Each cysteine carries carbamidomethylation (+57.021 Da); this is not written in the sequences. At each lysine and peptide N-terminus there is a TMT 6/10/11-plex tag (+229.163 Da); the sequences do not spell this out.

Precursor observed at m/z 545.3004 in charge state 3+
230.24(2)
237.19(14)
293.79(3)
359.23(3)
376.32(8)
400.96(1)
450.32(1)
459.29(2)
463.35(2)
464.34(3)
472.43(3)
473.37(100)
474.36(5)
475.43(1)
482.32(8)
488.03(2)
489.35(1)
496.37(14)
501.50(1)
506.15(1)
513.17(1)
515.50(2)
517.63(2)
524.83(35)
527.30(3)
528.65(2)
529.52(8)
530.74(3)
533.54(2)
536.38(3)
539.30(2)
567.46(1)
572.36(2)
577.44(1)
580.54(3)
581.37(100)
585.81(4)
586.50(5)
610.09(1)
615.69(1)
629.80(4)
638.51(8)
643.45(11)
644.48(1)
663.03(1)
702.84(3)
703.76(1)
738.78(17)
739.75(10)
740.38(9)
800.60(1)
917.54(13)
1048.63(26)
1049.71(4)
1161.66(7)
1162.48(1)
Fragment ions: y1 at 376.32, y2 at 473.37, y2^2+ at 237.19, b6 at 917.54, b8 at 1161.66, b8^2+ at 581.37, b9^2+ at 629.80, y7^2+ or b7^2+ at 524.83, y7 or b7 at 1048.63, y2 isotope at 474.36, b8 isotope at 1162.48
Best match: LQDDSEMLPK (prob. 0.99)
Formula: C65[13C]8H122N14[15N]2O23S; Monoisotopic mass: 1632.8799 Da; Intensity explained: 66%; Backbone bonds with an ion: 3 of 9; Source protein: Nibrin (NBN, O60934); Position in protein: 643-652; Order taken from the database: L1-E6, M7-L8

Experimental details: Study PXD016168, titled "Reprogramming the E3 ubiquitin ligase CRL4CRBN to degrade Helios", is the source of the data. Source species: Homo sapiens. Recorded for this sample: run type: fraction series; strain: Jurkat; material: cells; health: T-cell acute lymphoblastic leukemia cell line; time: 4 hours; tmt channels: vehicle (DMSO) x3, ALV1 1 µM, ALV2 1 µM; fraction: 15. Digestion was done with trypsin. Fragmentation was carried out by CID, with Orbitrap Fusion Lumos as the instrument. Fragment m/z values are accurate only to about 0.5.